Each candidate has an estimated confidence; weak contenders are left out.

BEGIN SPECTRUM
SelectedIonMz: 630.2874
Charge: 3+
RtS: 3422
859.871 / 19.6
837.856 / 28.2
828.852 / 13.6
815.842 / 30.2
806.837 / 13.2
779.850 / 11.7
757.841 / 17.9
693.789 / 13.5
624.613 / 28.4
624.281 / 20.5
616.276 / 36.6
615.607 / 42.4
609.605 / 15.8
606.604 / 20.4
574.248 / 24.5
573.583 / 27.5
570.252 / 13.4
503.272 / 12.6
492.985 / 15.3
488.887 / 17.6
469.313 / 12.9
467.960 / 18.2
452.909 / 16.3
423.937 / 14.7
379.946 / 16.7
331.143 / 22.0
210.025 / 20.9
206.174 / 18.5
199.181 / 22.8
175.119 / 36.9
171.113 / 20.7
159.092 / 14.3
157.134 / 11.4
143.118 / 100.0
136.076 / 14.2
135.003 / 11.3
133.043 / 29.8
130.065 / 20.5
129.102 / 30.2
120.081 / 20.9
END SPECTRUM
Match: AVC(cam)MLSNTTAVAEAWAR with a potassium ion in place of a proton (+37.956 Da) (unlocalised) - speculative
Observed mass: 1887.840 Da
Explained peaks: {"175.119": "y1", "503.272": "y4", "779.850": "y14(2+)", "859.871": "y15(2+)", "573.583": "y15(3+)", "606.604": "y16(3+)", "171.113": "b2", "331.143": "b3", "143.118": "a2", "624.281": "prec-H2O(3+)", "624.613": "prec-NH3(3+)", "133.043": "imm. C(cam)", "159.092": "imm. W"}

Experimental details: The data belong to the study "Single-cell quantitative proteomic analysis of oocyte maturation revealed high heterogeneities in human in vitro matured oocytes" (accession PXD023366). Sample species: Homo sapiens. The sample: material: oocyte (single cell); time: metaphase II; treatment: in vivo maturation. Peptides were generated by digestion with trypsin. Run on Q Exactive HF, fragmented with HCD.